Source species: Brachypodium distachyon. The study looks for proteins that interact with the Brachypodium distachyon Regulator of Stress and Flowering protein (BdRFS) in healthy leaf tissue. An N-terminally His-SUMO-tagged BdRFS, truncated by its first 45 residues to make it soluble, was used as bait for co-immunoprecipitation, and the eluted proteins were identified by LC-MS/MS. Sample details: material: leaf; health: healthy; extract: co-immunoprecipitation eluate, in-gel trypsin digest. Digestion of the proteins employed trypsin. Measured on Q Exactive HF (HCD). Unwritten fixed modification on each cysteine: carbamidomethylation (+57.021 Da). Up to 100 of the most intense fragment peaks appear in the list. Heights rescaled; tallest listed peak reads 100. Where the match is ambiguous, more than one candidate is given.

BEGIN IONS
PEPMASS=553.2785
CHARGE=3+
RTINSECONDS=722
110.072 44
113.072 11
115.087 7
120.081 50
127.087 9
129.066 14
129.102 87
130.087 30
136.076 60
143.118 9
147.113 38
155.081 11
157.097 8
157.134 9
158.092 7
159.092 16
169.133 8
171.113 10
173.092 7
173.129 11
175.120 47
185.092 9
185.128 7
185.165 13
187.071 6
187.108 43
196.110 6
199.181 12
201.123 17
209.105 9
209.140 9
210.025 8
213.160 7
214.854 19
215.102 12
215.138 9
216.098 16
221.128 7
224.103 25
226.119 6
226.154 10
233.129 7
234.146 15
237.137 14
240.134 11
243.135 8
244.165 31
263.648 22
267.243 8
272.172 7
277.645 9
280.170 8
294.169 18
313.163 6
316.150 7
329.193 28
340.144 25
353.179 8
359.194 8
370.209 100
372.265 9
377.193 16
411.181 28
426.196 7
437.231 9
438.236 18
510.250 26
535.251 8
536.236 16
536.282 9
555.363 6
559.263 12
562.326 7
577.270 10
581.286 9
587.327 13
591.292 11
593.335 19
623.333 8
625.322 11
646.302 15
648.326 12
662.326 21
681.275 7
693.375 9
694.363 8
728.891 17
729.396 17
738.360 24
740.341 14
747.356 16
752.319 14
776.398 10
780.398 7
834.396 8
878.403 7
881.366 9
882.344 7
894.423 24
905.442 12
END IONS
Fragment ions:
- y1 +K, 147.11
- y2 +S, 234.15
- y6, 648.33
- y7 +W, 834.40
- y8 +A, 905.44
- b2 +RH, 294.17
- b3++ +P, 196.11
- b4++ +Y, 277.65
- b5 +A, 625.32
- b5++, 313.16
- b6++ +Q, 377.19
- y1-H2O, 129.10
- y1-NH3, 130.09
- y4-NH3++, 201.12
- y6-NH3++, 316.15
- b3-H2O++, 187.11
- b4-H2O, 536.28
- b13-H2O++, 747.36
- imm. H, 110.07
- imm. Y, 136.08
- imm. W, 159.09
Peptide call: RHPYAQAWDDALSK [very high]
Mods: none
Precursor error: +7.7 ppm
Intensity explained: 30%
Protein match: ThiC-associated domain-containing protein (LOC100843013, I1GPL5)
Protein's organism: Brachypodium distachyon
Observed mass: 1656.814 Da
Order taken from the database: R1-H2, D9-L12